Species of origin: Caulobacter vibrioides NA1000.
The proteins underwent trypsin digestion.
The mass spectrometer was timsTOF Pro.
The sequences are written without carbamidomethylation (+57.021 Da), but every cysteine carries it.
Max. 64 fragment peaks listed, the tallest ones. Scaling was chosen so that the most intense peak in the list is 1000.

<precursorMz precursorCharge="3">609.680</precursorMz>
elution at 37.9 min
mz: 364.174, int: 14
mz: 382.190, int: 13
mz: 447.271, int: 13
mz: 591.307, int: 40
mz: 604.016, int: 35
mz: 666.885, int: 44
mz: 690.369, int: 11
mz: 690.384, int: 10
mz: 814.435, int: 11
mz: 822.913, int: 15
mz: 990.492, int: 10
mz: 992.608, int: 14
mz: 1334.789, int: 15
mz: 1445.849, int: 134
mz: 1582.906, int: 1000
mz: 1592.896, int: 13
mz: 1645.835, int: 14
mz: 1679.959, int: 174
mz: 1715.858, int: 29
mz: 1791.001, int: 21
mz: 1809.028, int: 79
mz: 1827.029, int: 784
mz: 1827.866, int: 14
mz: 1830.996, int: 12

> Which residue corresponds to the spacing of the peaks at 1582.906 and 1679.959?
It works out to 97.053, which fits proline (P) (residue mass 97.053).

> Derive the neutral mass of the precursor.
1826.018 Da, where the mass equals 3 times (m/z − 1.00728).

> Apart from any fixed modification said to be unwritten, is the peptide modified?
Negative.

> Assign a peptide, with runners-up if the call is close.
FPHLYRPLLVSEVTR
Confidence: 99%
Close rivals: -

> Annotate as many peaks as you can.
y5: 591.307
y6: 690.384
y11++: 666.885
y12: 1445.849
y13: 1582.906
y14: 1679.959
b3: 382.190
b6: 814.435
b3-H2O: 364.174
prec: 1827.029

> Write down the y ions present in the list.
y5, y6, y11, y12, y13 and y14.

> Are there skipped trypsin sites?
No site was missed.

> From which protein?
Conserved hypothetical cytosolic protein (CCNA_00561, A0A0H3C640), residues 81 to 95.

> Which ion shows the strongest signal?
The peak at m/z 1582.906 is the ion y13, which here means the last 13 residues (HLYRPLLVSEVTR), charge 1+.